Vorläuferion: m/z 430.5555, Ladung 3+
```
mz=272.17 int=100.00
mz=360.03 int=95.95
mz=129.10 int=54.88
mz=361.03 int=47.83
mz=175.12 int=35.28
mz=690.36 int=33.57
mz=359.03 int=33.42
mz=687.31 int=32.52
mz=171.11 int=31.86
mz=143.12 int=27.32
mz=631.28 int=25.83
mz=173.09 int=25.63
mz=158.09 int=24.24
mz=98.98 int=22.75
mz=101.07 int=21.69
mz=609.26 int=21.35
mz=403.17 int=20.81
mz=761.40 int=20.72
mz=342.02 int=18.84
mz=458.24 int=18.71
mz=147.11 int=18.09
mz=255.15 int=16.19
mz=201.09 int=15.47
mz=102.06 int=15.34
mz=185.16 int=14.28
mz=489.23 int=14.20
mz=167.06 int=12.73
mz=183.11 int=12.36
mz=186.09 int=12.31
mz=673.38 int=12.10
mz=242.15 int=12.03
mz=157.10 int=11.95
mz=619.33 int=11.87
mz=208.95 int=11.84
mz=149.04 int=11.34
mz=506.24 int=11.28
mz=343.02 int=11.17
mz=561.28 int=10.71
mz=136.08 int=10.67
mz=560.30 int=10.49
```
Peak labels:
  175.12 y1
  201.09 b2
  158.09 y1-NH3
  173.09 a2
  102.06 imm(E)
Candidate sequences: {"AEVLNTPDKM(ox)R": 0.60}
Precursor neutral mass: 1288.645 Da

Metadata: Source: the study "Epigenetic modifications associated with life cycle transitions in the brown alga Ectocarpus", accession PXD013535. organism=Ectocarpus siliculosus. Sample details: strain: Ec32; material: histones from isolated nuclei; extract: acid-extracted histones, SDS-PAGE gel band, protease digest. Proteolysis: trypsin. Precursors were fragmented using HCD; instrument: Q Exactive HF-X.